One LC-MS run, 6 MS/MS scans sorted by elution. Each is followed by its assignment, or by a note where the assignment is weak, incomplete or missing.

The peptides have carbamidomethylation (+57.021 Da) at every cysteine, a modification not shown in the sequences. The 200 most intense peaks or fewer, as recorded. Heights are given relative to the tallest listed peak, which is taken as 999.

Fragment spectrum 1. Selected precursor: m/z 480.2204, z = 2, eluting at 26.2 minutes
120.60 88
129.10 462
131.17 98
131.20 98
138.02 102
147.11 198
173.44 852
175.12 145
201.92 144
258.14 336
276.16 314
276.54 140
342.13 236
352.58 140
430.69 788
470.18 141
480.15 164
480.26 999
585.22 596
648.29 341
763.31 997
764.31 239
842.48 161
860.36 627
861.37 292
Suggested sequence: VPDEQDEK
Probability correct: 0.95
Competing matches: none found
Labelled peaks: 129.10: y1-H2O+, 147.11: y1+, 258.14: y2-H2O+, 276.16: y2+, 342.13: internal-PDE, 430.69: y7++, 585.22: internal-PDEQD, 648.29: y5+, 763.31: y6+, 764.31: y6+ iso1, 860.36: y7+

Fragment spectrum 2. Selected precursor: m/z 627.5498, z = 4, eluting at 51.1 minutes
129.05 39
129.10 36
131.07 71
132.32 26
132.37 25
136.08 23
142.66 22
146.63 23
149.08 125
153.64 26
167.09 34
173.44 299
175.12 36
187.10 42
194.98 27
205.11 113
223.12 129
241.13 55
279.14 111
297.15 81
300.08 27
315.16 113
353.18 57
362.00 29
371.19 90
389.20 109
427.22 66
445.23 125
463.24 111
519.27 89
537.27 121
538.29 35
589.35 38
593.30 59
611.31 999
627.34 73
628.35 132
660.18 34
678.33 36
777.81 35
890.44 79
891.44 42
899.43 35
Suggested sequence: unassigned

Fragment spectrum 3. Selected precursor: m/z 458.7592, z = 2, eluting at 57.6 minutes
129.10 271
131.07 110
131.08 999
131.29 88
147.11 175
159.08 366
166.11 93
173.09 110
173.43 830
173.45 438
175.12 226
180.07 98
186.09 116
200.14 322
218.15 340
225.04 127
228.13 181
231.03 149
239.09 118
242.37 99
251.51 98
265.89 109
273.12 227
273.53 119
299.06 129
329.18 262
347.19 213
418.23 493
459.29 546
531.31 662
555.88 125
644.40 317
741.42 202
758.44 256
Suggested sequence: KAEIQEAK
Probability correct: 0.60
Competing matches: something else, probability 0.40
Labelled peaks: 129.10: y1-H2O+, 147.11: y1+, 200.14: b2+, 218.15: y2+, 329.18: b3+, 347.19: y3+

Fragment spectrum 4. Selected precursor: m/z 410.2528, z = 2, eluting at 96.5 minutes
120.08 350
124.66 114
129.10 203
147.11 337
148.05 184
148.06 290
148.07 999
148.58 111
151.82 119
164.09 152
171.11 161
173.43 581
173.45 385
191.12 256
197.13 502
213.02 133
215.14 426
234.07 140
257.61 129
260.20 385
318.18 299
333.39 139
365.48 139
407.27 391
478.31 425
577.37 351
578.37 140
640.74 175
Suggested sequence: EIVAFLK
Probability correct: 0.90
Competing matches: none found
Labelled peaks: 120.08: immonium F, 129.10: y1-H2O+, 147.11: y1+, 215.14: a2+, 260.20: y2+, 318.18: internal-VAF, 407.27: y3+, 478.31: y4+, 577.37: y5+

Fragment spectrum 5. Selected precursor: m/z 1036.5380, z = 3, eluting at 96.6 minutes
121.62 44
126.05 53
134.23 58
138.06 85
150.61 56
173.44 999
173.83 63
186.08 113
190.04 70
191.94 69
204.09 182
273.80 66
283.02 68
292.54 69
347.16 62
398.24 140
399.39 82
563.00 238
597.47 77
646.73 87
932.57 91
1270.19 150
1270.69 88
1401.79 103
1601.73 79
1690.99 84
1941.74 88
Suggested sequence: no reliable match

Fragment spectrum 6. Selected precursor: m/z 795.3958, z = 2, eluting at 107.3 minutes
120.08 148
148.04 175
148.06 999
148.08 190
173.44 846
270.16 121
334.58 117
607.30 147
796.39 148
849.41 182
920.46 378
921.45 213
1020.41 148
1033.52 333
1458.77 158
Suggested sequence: EVAEQLAEIYGPDR
Probability correct: 0.60
Competing matches: something else, probability 0.40
Labelled peaks: 849.41: y7+, 920.46: y8+, 1033.52: y9+

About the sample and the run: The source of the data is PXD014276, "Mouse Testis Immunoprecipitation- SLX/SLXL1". Sample origin: Mus musculus. Recorded for this sample: material: testis lysate; treatment: SLX/SLXL1 antibody immunoprecipitation. Proteolytic enzyme: trypsin. Fragmentation was done with HCD.